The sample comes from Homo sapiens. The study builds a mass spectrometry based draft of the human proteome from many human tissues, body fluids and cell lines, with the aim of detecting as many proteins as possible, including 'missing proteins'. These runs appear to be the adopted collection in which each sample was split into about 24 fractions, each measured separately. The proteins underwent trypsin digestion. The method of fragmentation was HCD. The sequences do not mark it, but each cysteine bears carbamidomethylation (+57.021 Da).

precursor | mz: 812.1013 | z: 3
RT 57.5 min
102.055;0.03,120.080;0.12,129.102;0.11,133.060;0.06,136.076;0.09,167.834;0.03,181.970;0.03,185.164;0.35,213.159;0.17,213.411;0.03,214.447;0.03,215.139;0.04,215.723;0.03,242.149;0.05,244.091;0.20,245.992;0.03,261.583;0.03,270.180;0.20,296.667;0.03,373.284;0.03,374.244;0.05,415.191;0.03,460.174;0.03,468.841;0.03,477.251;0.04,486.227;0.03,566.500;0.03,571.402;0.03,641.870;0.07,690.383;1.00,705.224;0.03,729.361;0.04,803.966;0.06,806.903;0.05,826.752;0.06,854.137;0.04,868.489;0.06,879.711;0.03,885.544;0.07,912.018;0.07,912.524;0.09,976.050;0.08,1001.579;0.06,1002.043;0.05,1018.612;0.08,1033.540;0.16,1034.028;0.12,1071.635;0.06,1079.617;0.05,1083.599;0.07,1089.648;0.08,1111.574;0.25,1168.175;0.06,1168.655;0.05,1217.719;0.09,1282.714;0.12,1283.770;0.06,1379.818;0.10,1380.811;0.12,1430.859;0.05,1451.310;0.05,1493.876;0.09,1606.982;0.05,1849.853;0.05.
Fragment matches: 374.24 [y3]; 803.97 [y13++]; 868.49 [y14++]; 1033.54 [y17++]; 1111.57 [y19++]; 213.16 [b2]; 270.18 [b3]; 129.10 [y1-H2O]; 185.16 [a2]; 460.17 [internal-DQSE]; 102.06 [immonium E]; 136.08 [immonium Y]
Match: VLGVDQSEILYQAM[Oxidation]DIIRLNK [good]
Modifications: oxidation on M14 | Formula: C107H180N28O34S | Theoretical neutral mass: 2433.2937 Da | Precursor mass error: -4.8 ppm | Source protein: Protein arginine N-methyltransferase 3 (PRMT3, O60678) | Protein positions: 281-301